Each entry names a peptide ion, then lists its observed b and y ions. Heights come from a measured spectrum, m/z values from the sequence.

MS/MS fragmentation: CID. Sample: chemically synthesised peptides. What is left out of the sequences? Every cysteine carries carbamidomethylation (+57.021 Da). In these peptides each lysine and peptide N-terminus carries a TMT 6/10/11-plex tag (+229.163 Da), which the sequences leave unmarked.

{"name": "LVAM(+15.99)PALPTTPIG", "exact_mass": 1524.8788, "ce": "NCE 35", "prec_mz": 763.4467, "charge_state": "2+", "peak_list": [[286.176,10,"y3"],[387.224,2,"y4"],[585.324,78,"y6"],[660.395,9,"b4"],[698.408,4,"y7"],[828.485,5,"b6"],[866.498,6,"y9"],[941.569,100,"b7"],[1139.670,2,"b9"],[1240.717,21,"b10"]]}

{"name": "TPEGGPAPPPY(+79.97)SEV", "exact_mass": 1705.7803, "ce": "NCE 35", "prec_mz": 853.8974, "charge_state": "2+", "peak_list": [[331.218,1,"b1"],[557.313,3,"b3"],[614.335,2,"b4"],[671.356,2,"b5"],[674.243,3,"y5"],[771.296,6,"y6"],[839.446,94,"b7"],[868.349,100,"y7"],[936.499,4,"b8"],[1033.552,1,"b9"],[1036.439,2,"y9"],[1150.482,3,"y11"],[1373.634,1,"b11"],[1376.577,2,"y13"],[1460.666,1,"b12"]]}

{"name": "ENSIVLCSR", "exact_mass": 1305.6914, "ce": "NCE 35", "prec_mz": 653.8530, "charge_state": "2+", "peak_list": [[262.151,7,"y2"],[268.136,6,"y4²⁺"],[359.213,24,"b1"],[422.182,9,"y3"],[473.256,14,"b2"],[535.266,23,"y4"],[560.288,36,"b3"],[634.334,24,"y5"],[673.372,65,"b4"],[747.418,21,"y6"],[772.440,100,"b5"],[834.450,23,"y7"],[885.524,61,"b6"],[948.493,45,"y8"],[1045.555,17,"b7"],[1132.587,17,"b8"]]}

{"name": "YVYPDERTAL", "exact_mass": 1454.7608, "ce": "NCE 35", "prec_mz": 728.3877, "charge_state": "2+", "peak_list": [[393.234,9,"b1"],[460.288,8,"y4"],[492.302,12,"b2"],[576.798,6,"b7²⁺"],[589.330,100,"y5"],[627.322,4,"b8²⁺"],[655.365,18,"b3"],[662.840,5,"b9²⁺"],[704.357,1,"y6"],[801.410,7,"y7"],[867.445,94,"b5"],[964.473,9,"y8"],[996.488,5,"b6"],[1063.542,8,"y9"]]}